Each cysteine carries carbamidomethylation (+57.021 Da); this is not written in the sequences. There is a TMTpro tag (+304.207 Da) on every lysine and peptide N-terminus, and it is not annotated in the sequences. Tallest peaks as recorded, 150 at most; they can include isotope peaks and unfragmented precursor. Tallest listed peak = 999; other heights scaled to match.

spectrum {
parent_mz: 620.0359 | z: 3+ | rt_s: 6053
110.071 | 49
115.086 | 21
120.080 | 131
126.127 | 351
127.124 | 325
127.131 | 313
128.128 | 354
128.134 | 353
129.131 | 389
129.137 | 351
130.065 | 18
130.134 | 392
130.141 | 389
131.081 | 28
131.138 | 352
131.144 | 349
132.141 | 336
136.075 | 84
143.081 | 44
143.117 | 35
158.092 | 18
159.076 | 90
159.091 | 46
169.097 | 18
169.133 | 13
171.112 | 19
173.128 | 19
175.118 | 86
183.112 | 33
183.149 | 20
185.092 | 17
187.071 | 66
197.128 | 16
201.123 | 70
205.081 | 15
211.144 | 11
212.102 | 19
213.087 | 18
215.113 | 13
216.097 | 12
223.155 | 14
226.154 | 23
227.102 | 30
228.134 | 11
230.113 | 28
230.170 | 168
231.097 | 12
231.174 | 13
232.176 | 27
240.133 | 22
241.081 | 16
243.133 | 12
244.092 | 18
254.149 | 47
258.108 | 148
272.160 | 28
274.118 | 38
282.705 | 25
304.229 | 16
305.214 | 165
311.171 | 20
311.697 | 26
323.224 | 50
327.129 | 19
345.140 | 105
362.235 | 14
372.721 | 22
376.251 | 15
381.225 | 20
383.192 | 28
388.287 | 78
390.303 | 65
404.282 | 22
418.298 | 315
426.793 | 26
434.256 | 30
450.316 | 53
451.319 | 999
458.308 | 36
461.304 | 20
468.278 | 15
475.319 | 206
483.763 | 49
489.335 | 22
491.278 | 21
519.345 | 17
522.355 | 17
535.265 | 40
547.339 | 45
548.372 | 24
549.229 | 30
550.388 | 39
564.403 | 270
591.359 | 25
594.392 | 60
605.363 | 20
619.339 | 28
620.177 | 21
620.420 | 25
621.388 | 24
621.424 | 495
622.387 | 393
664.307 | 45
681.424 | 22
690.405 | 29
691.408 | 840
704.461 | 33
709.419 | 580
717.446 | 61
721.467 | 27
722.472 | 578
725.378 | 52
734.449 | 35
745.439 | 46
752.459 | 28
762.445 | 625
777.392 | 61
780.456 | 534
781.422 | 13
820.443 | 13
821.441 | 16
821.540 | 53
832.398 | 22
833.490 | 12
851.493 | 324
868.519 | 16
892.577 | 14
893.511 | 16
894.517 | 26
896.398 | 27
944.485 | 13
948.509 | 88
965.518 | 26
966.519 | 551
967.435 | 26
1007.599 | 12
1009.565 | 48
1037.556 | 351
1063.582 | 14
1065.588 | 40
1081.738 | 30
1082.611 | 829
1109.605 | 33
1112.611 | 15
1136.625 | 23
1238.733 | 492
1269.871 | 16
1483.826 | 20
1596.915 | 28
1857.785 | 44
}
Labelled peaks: 115.086 int AA-CO | 120.080 imm. F | 126.127 tag reporter | 127.124 tag reporter | 127.131 tag reporter | 128.128 tag reporter | 128.134 tag reporter | 129.131 tag reporter | 129.137 tag reporter | 130.134 tag reporter | 130.141 tag reporter | 131.081 int SA-CO | 131.138 tag reporter | 131.144 tag reporter | 132.141 tag reporter | 143.081 int AA | 143.117 int AV-CO | 159.076 int SA | 171.112 int AV | 173.128 int VT-CO | 183.112 int VT-H2O | 187.071 int AD | 201.123 int VT | 212.102 int SAA-H2O | 230.113 int SAA | 254.149 int AVT-H2O | 258.108 int AAD | 272.160 int AVT | 282.705 y2^2 | 305.214 whole tag | 345.140 int SAAD | 390.303 a1 | 418.298 b1 | 451.319 y1 | 475.319 b2 | 564.403 y2 | 594.392 a3 | 622.387 b3 | 681.424 a4 | 691.408 b4-H2O | 704.461 y4-H2O | 709.419 b4 | 722.472 y4 | 752.459 a5 | 762.445 b5-H2O | 780.456 b5 | 821.540 y5 | 833.490 b6-H2O | 851.493 b6 | 892.577 y6 | 948.509 b7-H2O | 966.519 b7 | 1007.599 y7 | 1009.565 a8 | 1037.556 b8 | 1136.625 b9
Proposed peptide: IGFSAADAVTGLK [almost certain]
Mods: only the fixed ones | Elemental formula: C72[13C]14H142N16[15N]4O24 | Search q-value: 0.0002 | Source protein: Acetyl-coenzyme A transporter 1 (Slc33a1, Q99J27) | Taxon: Mus musculus | Precursor neutral mass: 1857.086 Da | Residues the ladder does not order: T10-G11

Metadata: Sampled organism(s): Mus musculus. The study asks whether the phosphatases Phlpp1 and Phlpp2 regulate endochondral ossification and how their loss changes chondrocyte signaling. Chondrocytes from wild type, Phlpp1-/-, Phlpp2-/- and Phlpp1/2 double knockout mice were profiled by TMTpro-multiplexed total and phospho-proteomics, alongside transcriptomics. Recorded for this sample: material: chondrocytes; extract: total protein (unenriched); fraction: 03. The proteins had been digested by trypsin. Measured on Orbitrap Fusion Lumos.